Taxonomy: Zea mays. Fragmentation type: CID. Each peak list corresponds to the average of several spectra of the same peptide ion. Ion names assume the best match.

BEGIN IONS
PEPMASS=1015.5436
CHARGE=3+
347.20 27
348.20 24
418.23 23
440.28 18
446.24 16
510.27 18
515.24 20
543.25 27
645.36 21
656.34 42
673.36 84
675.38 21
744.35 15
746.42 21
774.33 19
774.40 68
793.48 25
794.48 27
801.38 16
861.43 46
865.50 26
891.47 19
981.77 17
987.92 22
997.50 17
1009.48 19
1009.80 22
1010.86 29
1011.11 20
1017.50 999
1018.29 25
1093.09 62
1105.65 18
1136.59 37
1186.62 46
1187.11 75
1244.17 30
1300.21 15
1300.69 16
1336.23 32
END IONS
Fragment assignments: a5 = 418.23; y4 = 440.28; b5 = 446.24; b6-NH3 = 543.25; a7 = 645.36; b7-NH3 = 656.34; b7 = 673.36; b8 = 774.40; y7 = 793.48; b9 = 861.43; y16++ = 865.50; y10 = 1105.65; y22++ = 1186.62; y22++ M+1 = 1187.11
ID: AFGVANITSPNENPSIAQQQLAQPKPPVK [high]
Chemical formula: C135H218N38O42; Bonds covered: 8 of 28